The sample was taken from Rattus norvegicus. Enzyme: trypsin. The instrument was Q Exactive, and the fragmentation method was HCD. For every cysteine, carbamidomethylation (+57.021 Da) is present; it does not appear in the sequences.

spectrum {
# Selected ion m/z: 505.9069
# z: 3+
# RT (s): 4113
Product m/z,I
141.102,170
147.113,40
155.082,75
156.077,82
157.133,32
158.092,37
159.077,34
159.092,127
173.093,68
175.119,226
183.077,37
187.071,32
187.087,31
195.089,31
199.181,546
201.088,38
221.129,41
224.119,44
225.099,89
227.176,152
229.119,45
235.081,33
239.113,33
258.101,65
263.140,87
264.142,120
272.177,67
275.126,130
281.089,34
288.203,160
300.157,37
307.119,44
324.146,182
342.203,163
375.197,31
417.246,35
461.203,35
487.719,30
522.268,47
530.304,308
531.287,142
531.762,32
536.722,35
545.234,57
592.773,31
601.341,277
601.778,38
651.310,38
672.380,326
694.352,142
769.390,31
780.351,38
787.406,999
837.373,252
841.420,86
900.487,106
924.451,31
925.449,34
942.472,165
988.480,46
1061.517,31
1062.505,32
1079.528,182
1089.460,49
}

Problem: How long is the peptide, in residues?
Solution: Its length is 13 residues.

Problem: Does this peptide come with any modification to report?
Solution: The answer is no.

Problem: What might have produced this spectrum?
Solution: {"EALIDHGEEFAER": "99%"}

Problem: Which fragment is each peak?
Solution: 158.09 y1-17, 173.09 a2, 175.12 y1, 183.08 b2-18, 201.09 b2, 375.20 y3, 487.72 y8(2+), 522.27 y4, 536.72 y9-17(2+), 545.23 y9(2+), 592.77 y10-18(2+), 601.78 y10(2+), 651.31 y5, 780.35 y6, 837.37 y7, 1089.46 y9

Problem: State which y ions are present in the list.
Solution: y1, y3, y4, y5, y6, y7, y8, y9 and y10.

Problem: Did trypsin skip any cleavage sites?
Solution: There are none.

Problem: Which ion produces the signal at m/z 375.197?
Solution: m/z 375.197: y3, the last 3 residues (AER), charge 1+.